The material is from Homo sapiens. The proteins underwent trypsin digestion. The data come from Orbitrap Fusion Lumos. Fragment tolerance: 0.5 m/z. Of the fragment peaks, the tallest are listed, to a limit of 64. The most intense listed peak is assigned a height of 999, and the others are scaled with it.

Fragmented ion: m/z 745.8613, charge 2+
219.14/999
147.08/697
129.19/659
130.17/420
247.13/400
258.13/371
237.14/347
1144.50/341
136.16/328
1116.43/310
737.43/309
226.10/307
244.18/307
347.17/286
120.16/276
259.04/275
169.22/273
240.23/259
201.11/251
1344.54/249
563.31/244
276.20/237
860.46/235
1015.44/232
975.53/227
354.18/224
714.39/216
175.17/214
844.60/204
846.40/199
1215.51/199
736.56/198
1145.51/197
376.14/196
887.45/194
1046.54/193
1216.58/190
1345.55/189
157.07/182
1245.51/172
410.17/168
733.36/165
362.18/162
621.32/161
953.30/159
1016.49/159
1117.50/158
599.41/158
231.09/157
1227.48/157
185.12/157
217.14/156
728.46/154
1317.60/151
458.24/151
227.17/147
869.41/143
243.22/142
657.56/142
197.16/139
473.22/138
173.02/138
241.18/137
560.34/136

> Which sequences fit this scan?
EEIERMVQEAEK
Confidence in the match: 0.99

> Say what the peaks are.
129.19 y1-H2O; 147.08 y1; 231.09 a2; 258.13 y2-H2O; 259.04 b2; 276.20 y2; 347.17 y3; 354.18 b3-H2O; 458.24 y4-H2O; 473.22 a4; 560.34 y9(2+); 869.41 b7-H2O; 887.45 b7; 1015.44 b8; 1016.49 b8+i; 1144.50 b9; 1145.51 b9+i; 1215.51 b10; 1216.58 b10+i; 1344.54 b11; 1345.55 b11+i

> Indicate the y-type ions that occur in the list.
y1, y2, y3 and y9.